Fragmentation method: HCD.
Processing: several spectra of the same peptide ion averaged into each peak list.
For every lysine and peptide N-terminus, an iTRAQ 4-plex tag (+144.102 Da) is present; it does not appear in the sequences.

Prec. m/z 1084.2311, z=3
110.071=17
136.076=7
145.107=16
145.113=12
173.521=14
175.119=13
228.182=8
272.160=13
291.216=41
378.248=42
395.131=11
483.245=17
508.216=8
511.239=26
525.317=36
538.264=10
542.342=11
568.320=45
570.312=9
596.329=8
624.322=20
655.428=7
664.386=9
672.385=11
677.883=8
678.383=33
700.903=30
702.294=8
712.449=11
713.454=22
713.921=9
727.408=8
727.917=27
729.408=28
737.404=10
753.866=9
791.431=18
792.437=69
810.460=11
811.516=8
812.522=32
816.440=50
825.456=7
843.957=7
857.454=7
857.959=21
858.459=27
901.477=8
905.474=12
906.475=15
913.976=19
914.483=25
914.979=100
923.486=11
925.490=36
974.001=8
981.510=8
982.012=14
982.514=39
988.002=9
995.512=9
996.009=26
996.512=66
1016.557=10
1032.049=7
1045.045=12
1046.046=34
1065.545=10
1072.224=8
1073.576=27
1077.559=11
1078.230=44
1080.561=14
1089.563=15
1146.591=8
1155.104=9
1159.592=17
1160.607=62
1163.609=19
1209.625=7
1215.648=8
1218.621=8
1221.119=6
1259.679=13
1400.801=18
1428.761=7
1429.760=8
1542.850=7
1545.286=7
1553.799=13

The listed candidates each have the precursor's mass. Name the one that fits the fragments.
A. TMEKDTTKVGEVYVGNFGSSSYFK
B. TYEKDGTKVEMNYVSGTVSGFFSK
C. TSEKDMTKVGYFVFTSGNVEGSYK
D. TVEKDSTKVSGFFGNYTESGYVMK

TYEKDGTKVEMNYVSGTVSGFFSK, candidate B.

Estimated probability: 99%
Peaks accounted for: 136.076: Y immonium | 145.107: intact tag | 291.216: y1 | 378.248: y2 | 483.245: b6-NH3(2+) | 508.216: int. MNYV | 525.317: y3 | 538.264: b3 | 672.385: y4 | 678.383: b8(2+) | 727.917: b9(2+) | 729.408: y5 | 792.437: b10(2+) | 810.460: b4 | 816.440: y6 | 857.959: b11(2+) | 858.459: b11(2+) isotope | 906.475: b12-NH3(2+) | 914.979: b12(2+) | 925.490: b5 | 982.514: b6 | 988.002: b13-NH3(2+) | 996.512: b13(2+) | 1016.557: y8 | 1046.046: b14(2+) | 1065.545: b7-H2O | 1073.576: y9 | 1078.230: parent-H2O(3+) | 1080.561: b15-H2O(2+) | 1089.563: b15(2+) | 1155.104: y19-NH3(2+) | 1159.592: b17-H2O(2+) | 1160.607: y10 | 1163.609: y19(2+) | 1209.625: b18-NH3(2+) | 1221.119: y20(2+) | 1259.679: y11